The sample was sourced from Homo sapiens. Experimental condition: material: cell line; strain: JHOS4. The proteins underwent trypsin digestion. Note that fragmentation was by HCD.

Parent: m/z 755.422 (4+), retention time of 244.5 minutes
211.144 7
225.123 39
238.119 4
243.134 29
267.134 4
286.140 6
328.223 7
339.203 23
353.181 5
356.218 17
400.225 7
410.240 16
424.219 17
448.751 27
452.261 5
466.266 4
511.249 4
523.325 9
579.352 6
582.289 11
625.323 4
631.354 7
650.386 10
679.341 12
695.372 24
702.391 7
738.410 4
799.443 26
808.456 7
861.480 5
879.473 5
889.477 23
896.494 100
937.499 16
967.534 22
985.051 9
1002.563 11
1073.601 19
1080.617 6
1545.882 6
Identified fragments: y6 631.354, y7 +A 702.391, y8 +P 799.443, y8 2+ 400.225, y9 +P 896.494, y9 2+ 448.751, y10 +A 967.534, y11 +L 1080.617, y16 1545.882, y21 2+ 985.051, b2 +[Acetyl]-SL 243.134, b3 +L 356.218, b6 +GDP 625.323, b7 +L 738.410, b9 +QA 937.499, y9-NH3 879.473, b2-H2O 225.123, a3 328.223, internal-PL 211.144, internal-LGD 286.140, internal-PLQ 339.203, internal-PPSA 353.181, internal-PLQA 410.240, internal-PPSAA 424.219, internal-PTGPL 466.266, internal-PLQAL 523.325, internal-PTGPLL 579.352
What it could be:
1. [Acetyl]-SLLGDPLQALPPSAAPTGPLLAPPAGATLNR, probable
Elemental formula: C136H224N36O41
Intensity explained: 76%
Bond coverage: 13 of 30
Species: Homo sapiens
Neutral mass: 3017.659 Da
Residues the ladder does not order: S1-L2, G4-P6, Q8-A9, P11-A15, P16-L20, G26-R31